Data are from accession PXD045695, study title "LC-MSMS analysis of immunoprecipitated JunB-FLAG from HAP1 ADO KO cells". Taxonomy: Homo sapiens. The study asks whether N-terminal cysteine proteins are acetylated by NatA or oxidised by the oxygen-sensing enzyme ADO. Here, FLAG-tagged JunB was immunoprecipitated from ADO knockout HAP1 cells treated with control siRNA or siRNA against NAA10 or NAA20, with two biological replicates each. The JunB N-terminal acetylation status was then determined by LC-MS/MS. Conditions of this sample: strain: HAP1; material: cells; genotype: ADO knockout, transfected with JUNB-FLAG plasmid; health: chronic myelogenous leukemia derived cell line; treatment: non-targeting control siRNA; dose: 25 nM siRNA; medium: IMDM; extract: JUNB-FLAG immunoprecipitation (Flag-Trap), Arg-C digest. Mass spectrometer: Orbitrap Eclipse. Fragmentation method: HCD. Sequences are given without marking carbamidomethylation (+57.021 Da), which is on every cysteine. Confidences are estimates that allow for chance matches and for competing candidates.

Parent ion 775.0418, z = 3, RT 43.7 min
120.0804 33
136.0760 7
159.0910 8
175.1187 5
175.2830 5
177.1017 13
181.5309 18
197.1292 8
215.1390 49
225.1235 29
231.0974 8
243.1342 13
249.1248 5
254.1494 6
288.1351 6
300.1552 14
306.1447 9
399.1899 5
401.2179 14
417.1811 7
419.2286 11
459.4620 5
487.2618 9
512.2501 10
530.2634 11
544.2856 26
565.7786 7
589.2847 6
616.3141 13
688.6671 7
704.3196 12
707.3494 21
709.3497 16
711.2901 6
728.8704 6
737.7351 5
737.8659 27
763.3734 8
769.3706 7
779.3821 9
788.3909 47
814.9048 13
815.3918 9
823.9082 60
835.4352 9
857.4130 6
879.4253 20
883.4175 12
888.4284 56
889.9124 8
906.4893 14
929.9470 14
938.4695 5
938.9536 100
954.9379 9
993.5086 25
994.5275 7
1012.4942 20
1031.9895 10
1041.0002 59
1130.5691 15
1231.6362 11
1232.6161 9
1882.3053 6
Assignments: 120.0804 (immonium F) | 136.0760 (immonium Y) | 159.0910 (immonium W) | 175.1187 (y1) | 215.1390 (a2) | 225.1235 (b2-H2O) | 231.0974 (internal-TE) | 243.1342 (b2) | 249.1248 (internal-FT) | 288.1351 (internal-WT) | 300.1552 (b3) | 306.1447 (internal-GFT) | 419.2286 (internal-LGFT) | 487.2618 (y5) | 530.2634 (b5-H2O) | 544.2856 (y6) | 565.7786 (y11 2+) | 616.3141 (y12 2+) | 707.3494 (y7) | 709.3497 (y13 2+) | 728.8704 (y14-H2O 2+) | 737.8659 (y14 2+) | 769.3706 (p-NH3 3+) | 779.3821 (y15-H2O 2+) | 788.3909 (y15 2+) | 814.9048 (y16-H2O 2+) | 815.3918 (y16-NH3 2+) | 823.9082 (y16 2+) | 835.4352 (y8) | 879.4253 (y17-H2O 2+) | 888.4284 (y17 2+) | 906.4893 (y9) | 929.9470 (y18-H2O 2+) | 938.9536 (y18 2+) | 993.5086 (y10) | 1012.4942 (y19 2+) | 1031.9895 (y20-H2O 2+) | 1041.0002 (y20 2+) | 1130.5691 (y11) | 1231.6362 (y12)
Proposed peptide: ELGFTEATGWTHSAKYGPGTGR
Probability correct: 99%
Theoretical neutral mass: 2322.1029 Da
Error: +0.3 ppm
Matched intensity: 81%
Backbone bonds with an ion: 17 of 21
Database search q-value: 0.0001
Source protein: Lysyl oxidase homolog 3 (LOXL3, P58215)
Precursor neutral mass: 2322.104 Da